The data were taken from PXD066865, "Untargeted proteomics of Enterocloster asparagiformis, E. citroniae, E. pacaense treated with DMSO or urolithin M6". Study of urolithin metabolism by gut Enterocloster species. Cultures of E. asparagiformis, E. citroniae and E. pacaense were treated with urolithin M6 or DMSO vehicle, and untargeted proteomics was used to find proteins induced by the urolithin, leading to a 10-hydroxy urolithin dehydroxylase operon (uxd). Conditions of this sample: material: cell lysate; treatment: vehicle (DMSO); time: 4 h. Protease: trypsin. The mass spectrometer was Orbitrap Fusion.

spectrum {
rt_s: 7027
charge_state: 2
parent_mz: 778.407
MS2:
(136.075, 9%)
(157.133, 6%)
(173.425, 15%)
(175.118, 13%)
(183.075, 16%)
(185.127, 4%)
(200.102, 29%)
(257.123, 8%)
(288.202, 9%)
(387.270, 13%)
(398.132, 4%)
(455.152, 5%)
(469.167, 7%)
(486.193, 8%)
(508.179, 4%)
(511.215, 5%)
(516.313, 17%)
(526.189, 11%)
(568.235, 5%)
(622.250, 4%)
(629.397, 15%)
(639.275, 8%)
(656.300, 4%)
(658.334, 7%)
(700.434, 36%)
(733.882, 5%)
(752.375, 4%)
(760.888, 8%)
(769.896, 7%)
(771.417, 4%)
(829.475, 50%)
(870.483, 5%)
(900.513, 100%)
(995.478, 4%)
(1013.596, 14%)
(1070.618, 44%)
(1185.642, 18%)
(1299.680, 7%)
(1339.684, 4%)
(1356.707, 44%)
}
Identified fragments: y1 (175.118); y2 (288.202); y3 (387.270); y4 (516.313); y5 (629.397); y6 (700.434); y7 (829.475); y8 (900.513); y9 (1013.596); y10 (1070.618); y11 (1185.642); y12 (1299.680); y13 (1356.707); b2 (200.102); b3 (257.123); b5 (486.193); b7 (656.300); y13-NH3 (1339.684); y14-H2O(2+) (733.882); b2-NH3 (183.075); b5-NH3 (469.167); b6-NH3 (526.189); b7-NH3 (639.275); p-NH3(2+) (769.896); int LA-CO (157.133); int LA (185.127)
Top candidate: AQGNDGLAEALEVIR
Reliability: high, 99%
Protein match: DUF3887 domain-containing protein (CLOSTASPAR_05438, C0D840) | Location: 75-89 | Organism: [Clostridium] asparagiforme | Precursor neutral mass: 1554.799 Da | Residues whose order the peaks leave open: A1-Q2